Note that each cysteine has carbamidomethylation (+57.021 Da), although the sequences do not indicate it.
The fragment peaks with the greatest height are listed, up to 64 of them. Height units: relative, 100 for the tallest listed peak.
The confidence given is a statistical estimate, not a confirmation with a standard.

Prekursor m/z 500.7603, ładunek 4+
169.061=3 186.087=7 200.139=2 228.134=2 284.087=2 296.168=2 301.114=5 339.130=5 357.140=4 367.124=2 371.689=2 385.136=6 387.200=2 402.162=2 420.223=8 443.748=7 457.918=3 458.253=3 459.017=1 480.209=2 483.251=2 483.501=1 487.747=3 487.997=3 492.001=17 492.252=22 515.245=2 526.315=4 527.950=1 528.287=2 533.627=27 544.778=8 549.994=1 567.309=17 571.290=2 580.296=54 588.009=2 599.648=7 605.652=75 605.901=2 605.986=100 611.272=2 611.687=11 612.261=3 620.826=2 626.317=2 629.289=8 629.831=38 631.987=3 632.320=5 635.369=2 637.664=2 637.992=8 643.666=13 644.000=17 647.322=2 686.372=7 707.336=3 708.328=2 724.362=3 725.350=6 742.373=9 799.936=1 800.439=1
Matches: {"ANDTLNIVASDHRPFTTK": "99%"}
PTMs: none
Share of listed intensity explained: 82%
Taxon: Mus musculus
Fragment annotation: b_2-NH3 169.061 | b_2 186.087 | internal LN-CO 200.139 | internal LN 228.134 | b_3-NH3 284.087 | y_7+++ 296.168 | b_3 301.114 | b_4-NH3 385.136 | y_10+++ 387.200 | b_4 402.162 | y_11+++ 420.223 | y_7++ 443.748 | y_12+++ 457.918 | y_12+++ iso1 458.253 | y_8-H2O++ 492.252 | b_5 515.245 | y_14+++ 533.627 | y_9++ 544.778 | y_15+++ 567.309 | y_10-H2O++ 571.290 | y_10++ 580.296 | y_16+++ 605.652 | y_16+++ iso1 605.986 | b_6-H2O 611.272 | b_6-NH3 612.261 | y_11-H2O++ 620.826 | b_6 629.289 | y_11++ 629.831 | y_17+++ 643.666 | y_17+++ iso1 644.000 | y_12++ 686.372 | b_7-H2O 724.362 | b_7-NH3 725.350 | b_7 742.373 | y_14++ 799.936 | y_14++ iso1 800.439

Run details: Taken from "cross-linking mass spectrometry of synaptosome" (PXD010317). Sample: Mus musculus. Cross-linking mass spectrometry with the MS-cleavable cross-linker DSSO was used to map protein-protein interactions and complex architecture in synaptosome and microsome fractions from mouse hippocampus and cerebellum. Each preparation was fractionated by strong cation exchange and the later, higher-charged fractions were analysed by LC-MS. Recorded for this sample: run type: fraction series; strain: C57BL/6; material: hippocampus; extract: synaptosome fraction; treatment: DSSO cross-linking; fraction: SCX fraction 17. Protease: trypsin. Peptides were fragmented with CID and the spectra were recorded on LTQ Orbitrap Elite.